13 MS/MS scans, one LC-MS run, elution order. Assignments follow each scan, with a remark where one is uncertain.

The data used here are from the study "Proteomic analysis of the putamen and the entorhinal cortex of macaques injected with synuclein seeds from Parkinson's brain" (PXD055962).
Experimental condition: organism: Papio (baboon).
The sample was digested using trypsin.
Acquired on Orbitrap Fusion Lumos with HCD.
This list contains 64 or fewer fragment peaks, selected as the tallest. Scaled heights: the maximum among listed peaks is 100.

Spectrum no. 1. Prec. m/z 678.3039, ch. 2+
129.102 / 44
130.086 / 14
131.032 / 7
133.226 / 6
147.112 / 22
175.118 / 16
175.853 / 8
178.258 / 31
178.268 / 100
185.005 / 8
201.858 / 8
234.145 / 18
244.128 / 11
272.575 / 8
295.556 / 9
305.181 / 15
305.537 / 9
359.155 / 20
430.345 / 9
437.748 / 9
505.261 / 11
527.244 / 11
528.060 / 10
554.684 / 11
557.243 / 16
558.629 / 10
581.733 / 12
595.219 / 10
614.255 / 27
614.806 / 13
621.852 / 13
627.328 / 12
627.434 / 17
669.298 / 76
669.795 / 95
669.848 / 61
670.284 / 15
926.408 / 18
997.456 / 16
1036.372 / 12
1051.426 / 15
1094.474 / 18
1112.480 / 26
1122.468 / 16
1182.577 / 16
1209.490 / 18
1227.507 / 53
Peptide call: KDDAQAAEAEASK + a sodium ion in place of a proton (+21.982 Da) (site open) (0.90)
Labelled peaks: y1 at 147.112, y2 at 234.145, y3 at 305.181, y5 at 527.244, y9 at 926.408, y10 at 997.456, y11 at 1112.480, y12 at 1227.507, y12^2 at 614.255, b2 at 244.128, b3 at 359.155, b10 at 1051.426, b11 at 1122.468, b12 at 1209.490, y1-H2O at 129.102, y1-NH3 at 130.086, y11-H2O at 1094.474, precursor-H2O^2 at 669.298, precursor-NH3^2 at 669.795

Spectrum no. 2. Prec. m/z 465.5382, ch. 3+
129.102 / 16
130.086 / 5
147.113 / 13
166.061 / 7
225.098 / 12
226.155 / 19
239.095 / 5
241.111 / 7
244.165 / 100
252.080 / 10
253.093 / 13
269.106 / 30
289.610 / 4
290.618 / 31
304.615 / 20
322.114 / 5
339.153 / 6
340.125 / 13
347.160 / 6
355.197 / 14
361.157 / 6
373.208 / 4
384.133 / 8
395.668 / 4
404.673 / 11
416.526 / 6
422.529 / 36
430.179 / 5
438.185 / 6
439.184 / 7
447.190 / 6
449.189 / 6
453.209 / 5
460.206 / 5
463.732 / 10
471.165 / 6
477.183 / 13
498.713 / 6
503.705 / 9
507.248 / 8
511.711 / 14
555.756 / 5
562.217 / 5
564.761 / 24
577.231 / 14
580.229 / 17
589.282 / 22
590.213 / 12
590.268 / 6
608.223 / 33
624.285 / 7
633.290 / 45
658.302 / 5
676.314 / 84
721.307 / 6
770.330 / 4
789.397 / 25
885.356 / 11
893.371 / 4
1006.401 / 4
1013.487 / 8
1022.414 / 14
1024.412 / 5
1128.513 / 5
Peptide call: no confident match

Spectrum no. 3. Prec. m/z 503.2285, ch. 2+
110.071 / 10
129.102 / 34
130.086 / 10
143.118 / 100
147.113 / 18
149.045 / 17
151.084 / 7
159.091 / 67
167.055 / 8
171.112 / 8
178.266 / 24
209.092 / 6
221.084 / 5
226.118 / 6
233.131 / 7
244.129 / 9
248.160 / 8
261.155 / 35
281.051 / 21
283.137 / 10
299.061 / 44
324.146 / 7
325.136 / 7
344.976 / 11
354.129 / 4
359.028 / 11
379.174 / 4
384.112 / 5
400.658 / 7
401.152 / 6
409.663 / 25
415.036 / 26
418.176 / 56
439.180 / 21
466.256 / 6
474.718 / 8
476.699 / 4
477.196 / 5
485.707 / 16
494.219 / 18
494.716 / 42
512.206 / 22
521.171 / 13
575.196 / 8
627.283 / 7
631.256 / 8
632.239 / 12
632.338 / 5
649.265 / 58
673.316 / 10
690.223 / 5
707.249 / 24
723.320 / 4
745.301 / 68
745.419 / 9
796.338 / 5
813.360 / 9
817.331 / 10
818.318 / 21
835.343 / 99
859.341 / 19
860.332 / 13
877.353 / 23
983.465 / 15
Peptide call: GIWHNDNK plus a sodium ion in place of a proton (+21.982 Da), site not determined (0.90)
Labelled peaks: y1 at 147.113, y2 at 261.155, y4 at 512.206, y5 at 649.265, y5^2 at 325.136, y6 at 835.343, y6^2 at 418.176, y7^2 at 474.718, b2 at 171.112, b6 at 745.301, b7 at 859.341, y1-H2O at 129.102, y1-NH3 at 130.086, y2-NH3 at 244.129, y5-H2O at 631.256, y5-NH3 at 632.239, y6-H2O at 817.331, y6-NH3 at 818.318, y6-NH3^2 at 409.663, a2 at 143.118, precursor-H2O^2 at 494.219, precursor-NH3^2 at 494.716, int WH at 324.146, int WHND[Cation:Na] at 575.196, immonium H at 110.071, immonium W at 159.091

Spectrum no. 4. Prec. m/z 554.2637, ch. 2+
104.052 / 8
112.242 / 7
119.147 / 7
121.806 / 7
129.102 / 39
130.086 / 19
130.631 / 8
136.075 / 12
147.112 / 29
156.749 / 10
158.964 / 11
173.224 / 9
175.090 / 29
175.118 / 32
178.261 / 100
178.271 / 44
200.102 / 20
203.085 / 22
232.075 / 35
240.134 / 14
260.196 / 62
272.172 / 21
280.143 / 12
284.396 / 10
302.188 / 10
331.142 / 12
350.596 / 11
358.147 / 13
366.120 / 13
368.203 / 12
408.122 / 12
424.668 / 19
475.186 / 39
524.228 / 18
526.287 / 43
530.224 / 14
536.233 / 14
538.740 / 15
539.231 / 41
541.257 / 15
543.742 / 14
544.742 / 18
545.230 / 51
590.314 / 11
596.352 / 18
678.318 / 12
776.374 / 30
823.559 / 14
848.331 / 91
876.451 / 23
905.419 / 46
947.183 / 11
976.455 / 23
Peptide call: AC[Carbamidomethyl]VVHGSDLK plus a sodium ion in place of a proton (+21.982 Da), site not determined (0.90)
Labelled peaks: y1 at 147.112, y2 at 260.196, y5 at 541.257, y6 at 678.318, y8 at 876.451, b2 at 232.075, b3 at 331.142, b8 at 848.331, b8^2 at 424.668, y1-H2O at 129.102, y1-NH3 at 130.086, y5-NH3 at 524.228

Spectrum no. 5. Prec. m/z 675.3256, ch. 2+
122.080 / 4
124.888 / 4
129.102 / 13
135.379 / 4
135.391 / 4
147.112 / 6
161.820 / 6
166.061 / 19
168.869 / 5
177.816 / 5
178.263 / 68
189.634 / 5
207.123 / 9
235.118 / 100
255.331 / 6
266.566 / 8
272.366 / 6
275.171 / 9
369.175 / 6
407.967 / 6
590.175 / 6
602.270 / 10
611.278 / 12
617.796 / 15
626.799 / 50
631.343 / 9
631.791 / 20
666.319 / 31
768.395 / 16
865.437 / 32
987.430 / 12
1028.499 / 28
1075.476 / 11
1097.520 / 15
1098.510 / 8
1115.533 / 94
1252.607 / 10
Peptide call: PHSYPALSAEQK with a sodium ion in place of a proton (+21.982 Da); the site is not settled (0.90)
Labelled peaks: y1 at 147.112, y2 at 275.171, y8 at 865.437, y9 at 1028.499, y10 at 1115.533, y11^2 at 626.799, b2 at 235.118, b10 at 1075.476, b11^2 at 602.270, y1-H2O at 129.102, y10-H2O at 1097.520, y10-NH3 at 1098.510, y11-H2O^2 at 617.796, a2 at 207.123, precursor-H2O^2 at 666.319

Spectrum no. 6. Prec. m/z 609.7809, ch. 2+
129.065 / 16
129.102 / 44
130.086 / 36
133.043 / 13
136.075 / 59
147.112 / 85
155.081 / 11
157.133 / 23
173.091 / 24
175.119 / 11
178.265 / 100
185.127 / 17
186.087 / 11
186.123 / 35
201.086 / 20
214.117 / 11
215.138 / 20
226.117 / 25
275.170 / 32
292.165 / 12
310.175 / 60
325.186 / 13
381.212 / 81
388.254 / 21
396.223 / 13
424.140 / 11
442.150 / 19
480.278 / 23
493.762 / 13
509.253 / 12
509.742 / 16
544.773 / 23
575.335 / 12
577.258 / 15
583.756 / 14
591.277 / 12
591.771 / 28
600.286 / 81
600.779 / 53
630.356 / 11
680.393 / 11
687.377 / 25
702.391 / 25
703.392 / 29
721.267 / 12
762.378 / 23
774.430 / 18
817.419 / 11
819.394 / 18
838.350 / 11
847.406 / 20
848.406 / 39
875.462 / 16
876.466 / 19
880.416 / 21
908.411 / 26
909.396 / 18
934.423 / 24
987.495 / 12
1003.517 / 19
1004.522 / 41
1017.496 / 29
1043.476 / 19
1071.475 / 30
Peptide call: EAAENSLVAYK with an aluminium ion in place of three protons (+23.958 Da) (unlocalised) (0.90)
Labelled peaks: y1 at 147.112, y2 at 310.175, y3 at 381.212, y4 at 480.278, y6 at 680.393, y9^2 at 509.742, b2 at 201.086, b8 at 838.350, y1-H2O at 129.102, y1-NH3 at 130.086, y2-H2O at 292.165, b7-H2O at 721.267, a2 at 173.091, precursor-H2O^2 at 600.779, immonium Y at 136.075

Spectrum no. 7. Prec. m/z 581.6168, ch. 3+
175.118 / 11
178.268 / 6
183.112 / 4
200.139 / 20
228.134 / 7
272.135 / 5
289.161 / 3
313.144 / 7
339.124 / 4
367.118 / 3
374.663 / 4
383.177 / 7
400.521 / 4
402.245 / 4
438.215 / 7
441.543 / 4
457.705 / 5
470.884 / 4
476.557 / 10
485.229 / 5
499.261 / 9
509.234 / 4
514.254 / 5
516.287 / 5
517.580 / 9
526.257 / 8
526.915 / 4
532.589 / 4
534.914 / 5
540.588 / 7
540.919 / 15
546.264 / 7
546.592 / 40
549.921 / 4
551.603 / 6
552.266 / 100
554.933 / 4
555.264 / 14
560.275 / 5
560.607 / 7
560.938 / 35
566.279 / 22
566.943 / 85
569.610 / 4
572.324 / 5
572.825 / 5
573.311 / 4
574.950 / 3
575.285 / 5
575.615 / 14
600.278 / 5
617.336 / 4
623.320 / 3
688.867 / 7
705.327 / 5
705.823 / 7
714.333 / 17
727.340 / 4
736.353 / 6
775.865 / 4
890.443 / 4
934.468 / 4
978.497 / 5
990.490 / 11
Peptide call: NLDIERPTYTNLNR with an aluminium ion in place of three protons (+23.958 Da); the site is not settled (0.90)
Labelled peaks: y1 at 175.118, y2 at 289.161, y3 at 402.245, y4 at 516.287, y5 at 617.336, y8 at 978.497, y11^2 at 688.867, b2 at 228.134, b3 at 367.118, b6^2 at 383.177, y2-NH3 at 272.135, y4-NH3 at 499.261, y10-H2O^2 at 623.320, b6-NH3^2 at 374.663, b13-H2O^2 at 775.865, a2 at 200.139, a3 at 339.124, precursor-H2O^3 at 575.615

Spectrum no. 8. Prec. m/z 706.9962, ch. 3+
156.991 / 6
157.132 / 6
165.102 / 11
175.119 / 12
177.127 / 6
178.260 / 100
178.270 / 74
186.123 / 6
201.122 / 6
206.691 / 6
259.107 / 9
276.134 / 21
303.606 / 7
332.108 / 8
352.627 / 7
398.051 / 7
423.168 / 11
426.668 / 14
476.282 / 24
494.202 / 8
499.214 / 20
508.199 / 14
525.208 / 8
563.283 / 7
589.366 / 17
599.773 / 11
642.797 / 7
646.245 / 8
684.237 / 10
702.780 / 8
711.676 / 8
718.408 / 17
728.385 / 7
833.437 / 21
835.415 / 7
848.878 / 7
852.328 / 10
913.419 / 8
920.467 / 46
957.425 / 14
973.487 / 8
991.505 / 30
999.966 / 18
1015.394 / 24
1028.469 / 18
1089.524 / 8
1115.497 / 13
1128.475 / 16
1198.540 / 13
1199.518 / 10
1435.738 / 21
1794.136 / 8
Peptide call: C[Carbamidomethyl]NE[Methyl]EHPAYLASDEITTVR (0.45) / C[Carbamidomethyl]NEE[Methyl]HPAYLASDEITTVR (0.45)
Labelled peaks for the first candidate: y1 at 175.119, y4 at 476.282, y5 at 589.366, y6 at 718.408, y7 at 833.437, y8 at 920.467, y9 at 991.505, y13 at 1435.738, b5 at 684.237, b7 at 852.328, b7^2 at 426.668, b8 at 1015.394, b8^2 at 508.199, b9 at 1128.475, b10 at 1199.518, y9-H2O at 973.487, int SDE at 332.108

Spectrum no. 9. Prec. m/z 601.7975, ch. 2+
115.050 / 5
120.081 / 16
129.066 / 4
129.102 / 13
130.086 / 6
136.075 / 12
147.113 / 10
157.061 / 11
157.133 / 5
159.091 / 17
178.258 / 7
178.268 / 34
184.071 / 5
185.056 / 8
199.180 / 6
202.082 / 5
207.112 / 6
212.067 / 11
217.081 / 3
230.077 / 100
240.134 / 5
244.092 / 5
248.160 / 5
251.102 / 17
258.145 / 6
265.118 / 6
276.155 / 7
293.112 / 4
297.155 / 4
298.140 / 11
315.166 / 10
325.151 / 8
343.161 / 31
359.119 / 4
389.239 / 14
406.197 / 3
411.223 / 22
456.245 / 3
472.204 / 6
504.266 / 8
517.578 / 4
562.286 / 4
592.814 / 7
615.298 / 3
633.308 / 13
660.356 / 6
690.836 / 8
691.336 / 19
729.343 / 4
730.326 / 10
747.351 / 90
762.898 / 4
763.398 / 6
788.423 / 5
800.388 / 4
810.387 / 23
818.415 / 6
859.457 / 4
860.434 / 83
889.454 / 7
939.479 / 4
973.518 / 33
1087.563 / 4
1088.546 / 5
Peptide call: NN[Deamidated]LLNEDLEK (0.60) / N[Deamidated]NLLNEDLEK (0.35)
Labelled peaks for the first candidate: y1 at 147.113, y2 at 276.155, y3 at 389.239, y4 at 504.266, y5 at 633.308, y6 at 747.351, y7 at 860.434, y8 at 973.518, y9 at 1088.546, b2 at 230.077, b3 at 343.161, b4 at 456.245, y1-H2O at 129.102, y1-NH3 at 130.086, y2-H2O at 258.145, y5-H2O at 615.298, y6-H2O at 729.343, y6-NH3 at 730.326, b2-H2O at 212.067, b3-H2O at 325.151, a2 at 202.082, a3 at 315.166, int NE at 244.092, int NED at 359.119, int LNED at 472.204

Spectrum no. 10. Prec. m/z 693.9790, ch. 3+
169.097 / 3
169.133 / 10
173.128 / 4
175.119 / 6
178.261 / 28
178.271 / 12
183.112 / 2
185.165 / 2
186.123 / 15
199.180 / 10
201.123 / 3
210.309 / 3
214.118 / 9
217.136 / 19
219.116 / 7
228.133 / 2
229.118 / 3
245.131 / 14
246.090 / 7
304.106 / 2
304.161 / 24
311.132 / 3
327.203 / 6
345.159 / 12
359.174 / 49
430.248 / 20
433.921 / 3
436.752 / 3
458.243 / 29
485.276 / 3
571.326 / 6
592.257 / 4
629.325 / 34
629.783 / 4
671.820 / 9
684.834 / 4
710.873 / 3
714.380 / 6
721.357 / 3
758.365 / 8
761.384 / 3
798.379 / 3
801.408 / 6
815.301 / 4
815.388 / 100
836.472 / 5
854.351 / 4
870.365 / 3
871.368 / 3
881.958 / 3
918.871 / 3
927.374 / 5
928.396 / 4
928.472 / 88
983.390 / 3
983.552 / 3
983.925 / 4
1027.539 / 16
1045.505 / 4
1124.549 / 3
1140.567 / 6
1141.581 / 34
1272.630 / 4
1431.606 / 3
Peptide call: ILNN[Deamidated]GHSFNVEFDDSQDK (0.40) / ILNNGHSFN[Deamidated]VEFDDSQDK (0.35) / something unlisted (0.25)
Labelled peaks for the first candidate: y5 at 592.257, y7 at 854.351, y8 at 983.390, y15^2 at 870.365, y16^2 at 927.374, y17^2 at 983.925, y16-NH3^2 at 918.871, a2 at 199.180

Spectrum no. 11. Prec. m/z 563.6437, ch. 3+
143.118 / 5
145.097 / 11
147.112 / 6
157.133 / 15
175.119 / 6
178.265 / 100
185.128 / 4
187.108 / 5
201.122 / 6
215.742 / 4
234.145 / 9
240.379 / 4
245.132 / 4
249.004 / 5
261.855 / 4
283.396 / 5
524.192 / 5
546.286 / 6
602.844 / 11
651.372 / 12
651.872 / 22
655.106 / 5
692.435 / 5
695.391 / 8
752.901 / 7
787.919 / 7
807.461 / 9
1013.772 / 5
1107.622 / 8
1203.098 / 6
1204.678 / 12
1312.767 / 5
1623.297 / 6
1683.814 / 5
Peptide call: LADSPPPHVWQLISK with an M+1 precursor (0.99)
Mods: none
Backbone bonds with an ion: 7 of 14
Labelled peaks: y1 at 147.112, y2 at 234.145, y9 at 1107.622, y10 at 1204.678, y10^2 at 602.844, y11^2 at 651.372, y14^2 at 787.919, b2 at 185.128, a2 at 157.133, y11^2 M+1 at 651.872

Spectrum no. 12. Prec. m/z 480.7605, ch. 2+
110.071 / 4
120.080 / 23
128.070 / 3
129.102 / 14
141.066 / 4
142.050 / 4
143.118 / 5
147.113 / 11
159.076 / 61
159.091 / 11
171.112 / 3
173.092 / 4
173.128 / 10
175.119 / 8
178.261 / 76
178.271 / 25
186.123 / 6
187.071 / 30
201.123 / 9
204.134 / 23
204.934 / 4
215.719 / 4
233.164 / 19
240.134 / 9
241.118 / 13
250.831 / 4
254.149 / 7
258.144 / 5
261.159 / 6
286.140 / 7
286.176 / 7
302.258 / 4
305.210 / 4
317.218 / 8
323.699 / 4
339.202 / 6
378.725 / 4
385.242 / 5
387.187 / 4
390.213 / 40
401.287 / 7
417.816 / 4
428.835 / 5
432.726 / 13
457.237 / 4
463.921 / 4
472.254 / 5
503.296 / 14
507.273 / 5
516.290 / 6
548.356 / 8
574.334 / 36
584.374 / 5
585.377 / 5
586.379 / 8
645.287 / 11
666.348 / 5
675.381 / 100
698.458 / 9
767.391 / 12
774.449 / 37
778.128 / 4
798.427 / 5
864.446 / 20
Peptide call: N[Deamidated]AVTALWGK (0.98)
Mods: deamidation on N1
Backbone bonds with an ion: 7 of 8
Labelled peaks: y1 at 147.113, y2 at 204.134, y3 at 390.213, y4 at 503.296, y5 at 574.334, y6 at 675.381, y7 at 774.449, b2 at 187.071, b3 at 286.140, b4 at 387.187, y1-H2O at 129.102, y2-H2O at 186.123, y7-H2O^2 at 378.725, a2 at 159.076, a3 at 258.144, int AV-CO at 143.118, int AV at 171.112, int TA at 173.092, int VT-CO at 173.128, int VT at 201.123, int TAL at 286.176, int VTAL at 385.242, int TALW at 472.254, immonium W at 159.091

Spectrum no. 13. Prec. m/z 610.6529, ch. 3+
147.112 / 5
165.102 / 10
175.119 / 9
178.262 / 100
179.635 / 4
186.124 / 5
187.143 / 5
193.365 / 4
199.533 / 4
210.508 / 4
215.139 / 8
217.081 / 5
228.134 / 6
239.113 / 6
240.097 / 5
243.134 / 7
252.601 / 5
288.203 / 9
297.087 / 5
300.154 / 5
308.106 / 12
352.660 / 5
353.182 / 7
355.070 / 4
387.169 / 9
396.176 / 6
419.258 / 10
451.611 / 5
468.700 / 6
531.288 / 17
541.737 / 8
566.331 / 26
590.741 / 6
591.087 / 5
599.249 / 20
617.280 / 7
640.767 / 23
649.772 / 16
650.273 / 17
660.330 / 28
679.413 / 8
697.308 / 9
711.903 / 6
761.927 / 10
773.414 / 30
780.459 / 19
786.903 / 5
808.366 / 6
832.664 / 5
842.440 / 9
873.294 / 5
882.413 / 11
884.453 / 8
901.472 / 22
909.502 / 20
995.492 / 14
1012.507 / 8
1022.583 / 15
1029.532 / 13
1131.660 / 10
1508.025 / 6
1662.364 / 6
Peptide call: FC[Carbamidomethyl]TGLTQIETLFK[Carbamidomethyl]SK (0.70) / something unlisted (0.30)
Labelled peaks: y1 at 147.112, y3 at 419.258, y4 at 566.331, y5 at 679.413, y6 at 780.459, y7 at 909.502, y8 at 1022.583, y13^2 at 761.927, b2 at 308.106, b7 at 808.366